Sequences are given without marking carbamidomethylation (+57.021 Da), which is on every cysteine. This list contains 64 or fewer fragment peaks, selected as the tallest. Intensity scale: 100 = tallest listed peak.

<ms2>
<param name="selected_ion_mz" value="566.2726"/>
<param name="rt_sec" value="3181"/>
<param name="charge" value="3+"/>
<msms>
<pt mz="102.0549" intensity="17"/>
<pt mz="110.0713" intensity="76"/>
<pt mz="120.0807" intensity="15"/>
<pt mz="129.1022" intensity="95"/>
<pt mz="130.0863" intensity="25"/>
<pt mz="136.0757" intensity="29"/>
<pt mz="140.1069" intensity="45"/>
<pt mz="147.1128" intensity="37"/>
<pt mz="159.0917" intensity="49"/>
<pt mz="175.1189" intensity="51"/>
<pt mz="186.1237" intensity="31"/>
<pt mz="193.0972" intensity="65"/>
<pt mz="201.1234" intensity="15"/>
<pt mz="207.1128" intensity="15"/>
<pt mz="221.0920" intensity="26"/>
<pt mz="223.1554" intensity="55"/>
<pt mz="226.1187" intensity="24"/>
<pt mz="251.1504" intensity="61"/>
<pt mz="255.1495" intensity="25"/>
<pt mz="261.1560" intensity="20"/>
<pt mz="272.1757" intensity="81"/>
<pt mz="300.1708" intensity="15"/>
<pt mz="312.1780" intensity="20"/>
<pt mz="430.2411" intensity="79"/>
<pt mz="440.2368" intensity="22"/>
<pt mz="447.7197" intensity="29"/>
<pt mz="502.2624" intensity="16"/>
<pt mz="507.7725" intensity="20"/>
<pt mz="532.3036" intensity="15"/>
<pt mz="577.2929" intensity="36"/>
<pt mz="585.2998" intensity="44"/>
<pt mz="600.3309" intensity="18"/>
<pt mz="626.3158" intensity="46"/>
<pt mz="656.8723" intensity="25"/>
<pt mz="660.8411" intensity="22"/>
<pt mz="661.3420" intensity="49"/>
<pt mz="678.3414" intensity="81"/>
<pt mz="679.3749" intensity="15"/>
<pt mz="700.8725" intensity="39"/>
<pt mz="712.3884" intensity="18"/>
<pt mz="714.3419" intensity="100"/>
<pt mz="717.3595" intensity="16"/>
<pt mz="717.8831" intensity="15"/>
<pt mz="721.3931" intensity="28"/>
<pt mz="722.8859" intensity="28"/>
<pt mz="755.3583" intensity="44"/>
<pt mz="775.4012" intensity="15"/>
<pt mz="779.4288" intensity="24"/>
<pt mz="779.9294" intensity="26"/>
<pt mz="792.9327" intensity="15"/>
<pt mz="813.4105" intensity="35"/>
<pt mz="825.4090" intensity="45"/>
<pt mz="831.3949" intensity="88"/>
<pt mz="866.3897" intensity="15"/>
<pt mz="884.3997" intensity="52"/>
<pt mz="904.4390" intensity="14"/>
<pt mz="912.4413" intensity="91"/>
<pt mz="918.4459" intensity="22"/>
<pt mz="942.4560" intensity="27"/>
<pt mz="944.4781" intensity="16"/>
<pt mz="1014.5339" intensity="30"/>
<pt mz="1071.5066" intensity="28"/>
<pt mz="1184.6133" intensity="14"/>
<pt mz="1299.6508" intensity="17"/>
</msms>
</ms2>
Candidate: RK(+56.03)EDEVEEWQHR
ID confidence: fairly high, 90%
Molecular formula: C72H109N23O25; Calculated monoisotopic mass: 1695.7965 Da; Precursor mass error: -0.3 ppm; Cleavages seen: 8 of 11; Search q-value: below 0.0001; Protein match: Ezrin (EZR, P15311); Taxon: Homo sapiens; Order not fixed by the main ion series: R1-D4
Peak assignments:
immonium E: 102.0549
immonium H: 110.0713
immonium W: 159.0917
y1: 175.1189
y2: 312.1780
y3: 440.2368
b4: 585.2998
y4: 626.3158
b5: 714.3419
y5: 755.3583
b6: 813.4105
y6-H2O: 866.3897
y6: 884.3997
b7: 942.4560

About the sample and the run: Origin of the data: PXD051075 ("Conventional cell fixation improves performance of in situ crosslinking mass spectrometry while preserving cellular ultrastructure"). The study covers Escherichia coli and Homo sapiens. The study tests whether pre-fixing cells with 4% formaldehyde, optionally followed by Triton X-100 permeabilization, preserves cell structure and improves in situ protein labeling and crosslinking for crosslinking mass spectrometry. These runs are monovalent NHS-ester labeling experiments in A549 lung carcinoma cells, comparing live cells with formaldehyde-fixed and fixed plus permeabilized cells, to measure the percent of the proteome labeled. Cleaved with trypsin. The peptide ions were fragmented by HCD; the mass spectrometer was Orbitrap Eclipse.